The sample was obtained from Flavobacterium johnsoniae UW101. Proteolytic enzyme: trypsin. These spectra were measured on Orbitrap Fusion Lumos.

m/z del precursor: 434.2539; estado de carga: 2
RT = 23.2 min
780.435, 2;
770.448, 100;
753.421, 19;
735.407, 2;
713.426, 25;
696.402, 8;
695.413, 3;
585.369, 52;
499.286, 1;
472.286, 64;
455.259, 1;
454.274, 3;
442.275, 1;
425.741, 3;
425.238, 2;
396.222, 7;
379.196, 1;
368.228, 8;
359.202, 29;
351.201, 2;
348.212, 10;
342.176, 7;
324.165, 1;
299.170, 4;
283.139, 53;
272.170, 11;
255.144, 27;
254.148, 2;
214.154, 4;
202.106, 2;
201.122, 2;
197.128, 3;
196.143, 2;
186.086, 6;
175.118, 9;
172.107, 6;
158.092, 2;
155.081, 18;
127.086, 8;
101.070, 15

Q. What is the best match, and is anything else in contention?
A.
#1 PGQIISPR, 0.99

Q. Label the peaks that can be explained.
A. 101.07 imm Q, 127.09 a2, 155.08 b2, 158.09 y1-NH3, 175.12 y1, 186.09 internal GQ, 201.12 internal IS, 255.14 a3, 272.17 y2, 283.14 b3, 299.17 internal GQI, 342.18 y3-NH3, 348.21 y6-H2O^2+, 359.20 y3, 368.23 a4, 379.20 b4-NH3, 396.22 b4, 425.74 precursor-NH3^2+, 454.27 y4-H2O, 455.26 y4-NH3, 472.29 y4, 585.37 y5, 695.41 y6-H2O, 696.40 y6-NH3, 713.43 y6, 753.42 y7-NH3, 770.45 y7